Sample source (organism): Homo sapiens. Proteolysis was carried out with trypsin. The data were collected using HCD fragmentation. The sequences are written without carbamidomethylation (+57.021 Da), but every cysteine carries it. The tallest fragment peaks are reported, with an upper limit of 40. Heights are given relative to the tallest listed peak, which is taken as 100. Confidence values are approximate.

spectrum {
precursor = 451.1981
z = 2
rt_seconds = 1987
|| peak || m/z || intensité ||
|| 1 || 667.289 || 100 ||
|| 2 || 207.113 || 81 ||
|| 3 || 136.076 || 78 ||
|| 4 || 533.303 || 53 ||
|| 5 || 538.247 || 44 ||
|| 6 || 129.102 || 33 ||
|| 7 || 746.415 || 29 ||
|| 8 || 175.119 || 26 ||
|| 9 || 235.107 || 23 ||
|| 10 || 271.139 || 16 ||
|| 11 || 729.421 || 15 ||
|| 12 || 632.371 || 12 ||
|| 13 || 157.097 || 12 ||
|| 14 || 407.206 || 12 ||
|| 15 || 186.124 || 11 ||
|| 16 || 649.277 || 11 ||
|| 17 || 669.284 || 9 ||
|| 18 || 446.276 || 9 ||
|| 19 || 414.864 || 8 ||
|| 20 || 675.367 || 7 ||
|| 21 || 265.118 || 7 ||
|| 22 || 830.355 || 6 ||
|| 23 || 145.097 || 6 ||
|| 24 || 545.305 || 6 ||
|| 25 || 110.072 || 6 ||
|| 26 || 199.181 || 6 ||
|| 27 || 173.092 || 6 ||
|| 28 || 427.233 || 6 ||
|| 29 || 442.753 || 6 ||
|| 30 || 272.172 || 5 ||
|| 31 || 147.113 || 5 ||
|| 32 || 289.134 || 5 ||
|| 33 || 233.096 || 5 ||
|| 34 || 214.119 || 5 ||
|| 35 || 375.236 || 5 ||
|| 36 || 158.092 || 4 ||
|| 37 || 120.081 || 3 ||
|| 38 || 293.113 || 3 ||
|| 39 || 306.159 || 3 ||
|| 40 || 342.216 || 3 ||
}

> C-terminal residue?
It is arginine (R).

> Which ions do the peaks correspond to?
  667.289 y5+
  207.113 a2+
  136.076 Y immonium
  538.247 y4+
  175.119 y1+
  235.107 b2+
  407.206 y3+
  649.277 y5-H2O+
  265.118 internal YE-CO
  830.355 y6+
  289.134 y2-NH3+
  233.096 internal MT
  158.092 y1-NH3+
  293.113 internal YE
  306.159 y2+

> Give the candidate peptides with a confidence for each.
AYEMTMR (secure)

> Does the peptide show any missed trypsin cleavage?
None were missed.

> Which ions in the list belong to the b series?
b2.

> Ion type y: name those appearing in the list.
y1, y2, y3, y4, y5 and y6.

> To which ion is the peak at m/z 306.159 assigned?
The peak at m/z 306.159 is the ion y2+, which here means the last 2 residues (MR), charge 1+.